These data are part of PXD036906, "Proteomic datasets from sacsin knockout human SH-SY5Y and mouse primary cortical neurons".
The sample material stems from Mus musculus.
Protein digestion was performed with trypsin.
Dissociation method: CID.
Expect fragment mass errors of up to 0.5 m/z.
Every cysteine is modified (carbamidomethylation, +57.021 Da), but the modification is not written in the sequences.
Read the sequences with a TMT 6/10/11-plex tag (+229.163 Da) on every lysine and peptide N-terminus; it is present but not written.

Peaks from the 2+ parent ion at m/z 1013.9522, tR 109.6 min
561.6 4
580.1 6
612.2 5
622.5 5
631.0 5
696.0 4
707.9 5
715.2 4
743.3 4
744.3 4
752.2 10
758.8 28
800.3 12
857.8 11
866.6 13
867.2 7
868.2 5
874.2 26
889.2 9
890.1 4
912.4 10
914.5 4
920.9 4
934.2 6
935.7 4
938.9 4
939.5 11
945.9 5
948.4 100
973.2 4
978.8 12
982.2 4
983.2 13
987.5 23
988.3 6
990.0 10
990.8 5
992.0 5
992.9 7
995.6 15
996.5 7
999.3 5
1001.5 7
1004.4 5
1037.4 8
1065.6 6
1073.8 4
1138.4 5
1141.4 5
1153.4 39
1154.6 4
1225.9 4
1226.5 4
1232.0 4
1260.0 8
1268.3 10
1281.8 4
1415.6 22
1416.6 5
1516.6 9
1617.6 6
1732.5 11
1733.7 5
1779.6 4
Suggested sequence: ASQEDETYDFTTDYI
Estimated confidence: near certain, 99%
PTMs: only the fixed ones; Species: Mus musculus; Neutral mass: 2025.890 Da
Identified fragments: 1153.4 is b8, 874.2 is y7, 1415.6 is b10, 1732.5 is b13, 1268.3 is b9, 1516.6 is b11, 889.2 is b6, 1037.4 is y8, 1617.6 is b12, 1733.7 is b13 isotope, 1416.6 is b10 isotope, 612.2 is y5, 1138.4 is y9, 973.2 is b7-NH3, 890.1 is b6 isotope, 743.3 is b5-NH3, 1154.6 is b8 isotope